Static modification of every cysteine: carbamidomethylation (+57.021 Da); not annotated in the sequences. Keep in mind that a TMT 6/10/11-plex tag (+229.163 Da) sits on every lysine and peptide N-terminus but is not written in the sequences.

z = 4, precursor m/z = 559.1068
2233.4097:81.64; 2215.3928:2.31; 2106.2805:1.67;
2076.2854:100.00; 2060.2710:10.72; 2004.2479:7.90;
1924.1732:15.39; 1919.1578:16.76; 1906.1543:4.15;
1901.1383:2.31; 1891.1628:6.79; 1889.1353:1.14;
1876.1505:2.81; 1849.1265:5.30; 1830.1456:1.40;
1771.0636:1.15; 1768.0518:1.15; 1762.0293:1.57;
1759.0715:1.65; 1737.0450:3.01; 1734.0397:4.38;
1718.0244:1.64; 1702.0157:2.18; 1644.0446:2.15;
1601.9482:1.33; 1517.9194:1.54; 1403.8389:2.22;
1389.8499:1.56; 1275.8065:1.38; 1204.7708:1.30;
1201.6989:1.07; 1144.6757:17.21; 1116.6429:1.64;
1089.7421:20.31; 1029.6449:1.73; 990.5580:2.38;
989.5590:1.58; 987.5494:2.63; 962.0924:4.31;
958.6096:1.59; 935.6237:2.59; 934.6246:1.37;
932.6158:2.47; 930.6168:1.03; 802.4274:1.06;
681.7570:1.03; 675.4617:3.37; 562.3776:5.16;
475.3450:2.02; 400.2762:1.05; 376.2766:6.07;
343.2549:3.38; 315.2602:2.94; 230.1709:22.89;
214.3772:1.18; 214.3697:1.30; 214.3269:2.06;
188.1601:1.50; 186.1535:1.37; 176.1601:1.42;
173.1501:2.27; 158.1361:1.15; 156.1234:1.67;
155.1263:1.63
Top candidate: LGSKNADGKLSVK
Probability correct: 0.99
Modifications: only the fixed ones; Elemental formula: C88[13C]16H181N21[15N]4O27; Calculated monoisotopic mass: 2232.3977 Da; Error: +0.2 ppm; Explained intensity: 44%; From protein: Costars family protein ABRACL (ABRACL, Q9P1F3); Protein positions: 17-29; Stretches of unproven order: S3-K4
Assigned peaks: tag ion = 230.1709, a1 = 315.2602, b1 = 343.2549, y1 = 376.2766, b2 = 400.2762, y2 = 475.3450, y3 = 562.3776, y4 = 675.4617, a5 = 930.6168, b5 = 958.6096, b6 = 1029.6449, y6 = 1089.7421, b7 = 1144.6757, b8 = 1201.6989, y7 = 1204.7708, y8 = 1275.8065, y9 = 1389.8499, b11 = 1759.0715, y12 = 1891.1628, precursor = 2233.4097

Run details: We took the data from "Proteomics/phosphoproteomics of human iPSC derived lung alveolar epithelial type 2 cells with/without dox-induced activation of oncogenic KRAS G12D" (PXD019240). The sample material stems from Homo sapiens. Conditions of this sample: strain: iPSC line with NKX2-1 GFP and SFTPC tdTomato reporters; material: iPSC-derived alveolar epithelial type 2 cells; genotype: doxycycline-inducible KRAS G12D in AAVS1; extract: whole proteome; tmt mix: doxycycline vs vehicle. Proteolysis was carried out with trypsin. Spectrometer: Q Exactive HF-X. The peak lists were processed by MaxQuant, which moves fragments of known charge to their 1+ m/z.